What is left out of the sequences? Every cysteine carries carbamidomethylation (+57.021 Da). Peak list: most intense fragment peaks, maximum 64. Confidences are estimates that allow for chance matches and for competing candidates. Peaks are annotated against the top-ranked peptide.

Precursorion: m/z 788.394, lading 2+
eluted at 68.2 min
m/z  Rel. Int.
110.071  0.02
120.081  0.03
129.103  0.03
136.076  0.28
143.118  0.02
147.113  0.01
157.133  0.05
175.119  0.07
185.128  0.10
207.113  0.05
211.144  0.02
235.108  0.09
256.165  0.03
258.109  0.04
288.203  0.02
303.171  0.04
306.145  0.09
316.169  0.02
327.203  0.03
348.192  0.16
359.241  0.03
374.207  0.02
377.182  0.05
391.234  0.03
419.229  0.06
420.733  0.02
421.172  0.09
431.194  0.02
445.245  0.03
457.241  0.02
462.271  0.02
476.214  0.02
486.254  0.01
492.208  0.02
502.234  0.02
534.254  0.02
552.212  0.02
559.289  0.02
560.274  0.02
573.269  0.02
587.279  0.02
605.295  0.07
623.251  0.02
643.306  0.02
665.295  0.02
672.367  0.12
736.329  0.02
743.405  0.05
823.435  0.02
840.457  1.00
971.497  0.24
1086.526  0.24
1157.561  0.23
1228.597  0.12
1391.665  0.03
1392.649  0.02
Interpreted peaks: 136.076 -> Imm-Y, 157.133 -> a2, 175.119 -> y1, 185.128 -> b2, 207.113 -> AY-CO internal, 235.108 -> AY internal, 258.109 -> AAD internal, 288.203 -> y2, 306.145 -> AYA internal, 348.192 -> b3, 359.241 -> y3, 377.182 -> AYAA internal, 391.234 -> a4, 419.229 -> b4, 420.733 -> y8++, 421.172 -> YAAD internal, 486.254 -> y9++, 587.279 -> b6-H2O, 605.295 -> b6, 736.329 -> b7, 743.405 -> y7, 823.435 -> y8-NH3, 840.457 -> y8, 971.497 -> y9, 1086.526 -> y10, 1157.561 -> y11, 1228.597 -> y12, 1391.665 -> y13
Peptide call: LAYAADMPSPAEALR, 99%
Modifications: none
Molecular formula: C69H110N18O22S
Explained intensity: 83%
Backbone bonds with an ion: 10 of 14
Order taken from the database: L1-A2, S9-E12

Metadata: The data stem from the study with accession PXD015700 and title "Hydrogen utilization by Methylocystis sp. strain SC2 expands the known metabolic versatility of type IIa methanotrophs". Species sampled: Methylocystis hydrogenophila. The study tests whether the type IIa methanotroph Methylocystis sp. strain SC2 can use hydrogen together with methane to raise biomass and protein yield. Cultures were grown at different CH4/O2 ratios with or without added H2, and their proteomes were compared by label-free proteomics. The digestion used trypsin. Instrument used: Q Exactive.